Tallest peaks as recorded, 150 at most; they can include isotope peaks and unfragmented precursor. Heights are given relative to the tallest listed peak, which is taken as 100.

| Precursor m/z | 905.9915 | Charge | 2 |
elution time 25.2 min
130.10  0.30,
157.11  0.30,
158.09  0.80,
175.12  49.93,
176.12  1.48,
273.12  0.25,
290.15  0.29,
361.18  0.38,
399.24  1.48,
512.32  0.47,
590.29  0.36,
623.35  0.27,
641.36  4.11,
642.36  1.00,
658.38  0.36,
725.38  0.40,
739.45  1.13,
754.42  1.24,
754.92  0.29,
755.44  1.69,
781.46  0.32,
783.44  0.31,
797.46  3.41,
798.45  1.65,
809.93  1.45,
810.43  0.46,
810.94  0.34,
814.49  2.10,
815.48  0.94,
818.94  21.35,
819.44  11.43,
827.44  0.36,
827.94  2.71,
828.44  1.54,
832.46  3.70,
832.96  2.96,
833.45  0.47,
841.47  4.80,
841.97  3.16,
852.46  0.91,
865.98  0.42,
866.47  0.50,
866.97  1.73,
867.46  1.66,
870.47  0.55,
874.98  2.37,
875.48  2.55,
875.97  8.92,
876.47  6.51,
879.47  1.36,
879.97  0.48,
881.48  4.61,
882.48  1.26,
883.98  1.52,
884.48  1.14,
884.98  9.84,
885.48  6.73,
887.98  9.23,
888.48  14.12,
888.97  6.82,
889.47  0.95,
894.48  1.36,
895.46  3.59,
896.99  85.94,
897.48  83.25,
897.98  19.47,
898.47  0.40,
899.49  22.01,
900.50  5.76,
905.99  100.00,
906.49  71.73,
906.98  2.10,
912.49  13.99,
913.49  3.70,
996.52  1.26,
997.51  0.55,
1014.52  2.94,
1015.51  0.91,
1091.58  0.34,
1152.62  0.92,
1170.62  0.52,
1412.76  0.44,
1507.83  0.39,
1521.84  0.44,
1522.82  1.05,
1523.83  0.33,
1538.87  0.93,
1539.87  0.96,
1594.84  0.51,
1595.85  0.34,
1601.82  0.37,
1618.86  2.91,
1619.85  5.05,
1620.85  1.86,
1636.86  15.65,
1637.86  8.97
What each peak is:
175.12 y1
290.15 y2
361.18 y3
590.29 y5
899.49 y8
1014.52 y9
1170.62 y10
1412.76 y12
841.47 y14++
399.24 b3
512.32 b4
641.36 b5
797.46 b6
912.49 b7
1521.84 b13
1636.86 b14
818.94 b14++
157.11 y1-H2O
158.09 y1-NH3
273.12 y2-NH3
881.48 y8-H2O
996.52 y9-H2O
1152.62 y10-H2O
832.46 y14-H2O++
623.35 b5-H2O
894.48 b7-H2O
895.46 b7-NH3
1091.58 b9-NH3
1618.86 b14-H2O
1619.85 b14-NH3
809.93 b14-H2O++
896.99 parent-H2O++
905.99 parent++
176.12 y1 13C
642.36 b5 13C
810.43 b14-H2O++ 13C
810.94 b14-H2O++ 13C2
819.44 b14++ 13C
832.96 y14-H2O++ 13C
841.97 y14++ 13C
882.48 y8-H2O 13C
897.48 parent-H2O++ 13C
900.50 y8 13C
906.49 parent++ 13C
913.49 b7 13C
1620.85 b14-NH3 13C
1637.86 b14 13C
Rank 1: EIRLERDPVITQADR (confidence 0.90)
Chemical formula: C76H131N25O26 | Mass error: -0.7 ppm | Bonds covered: 10 of 14 | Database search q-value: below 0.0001 | Organism: Caulobacter vibrioides | Residues whose order the peaks leave open: I2-R3, P8-I10, T11-Q12

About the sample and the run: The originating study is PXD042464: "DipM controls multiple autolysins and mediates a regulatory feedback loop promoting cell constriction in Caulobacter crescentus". The sample is from Caulobacter vibrioides. Experimental condition: strain: NA1000 derivative; material: cells; extract: anti-FLAG co-immunoprecipitation after formaldehyde crosslinking. Peptides were produced with trypsin as the protease. Setup: Q Exactive Plus, HCD.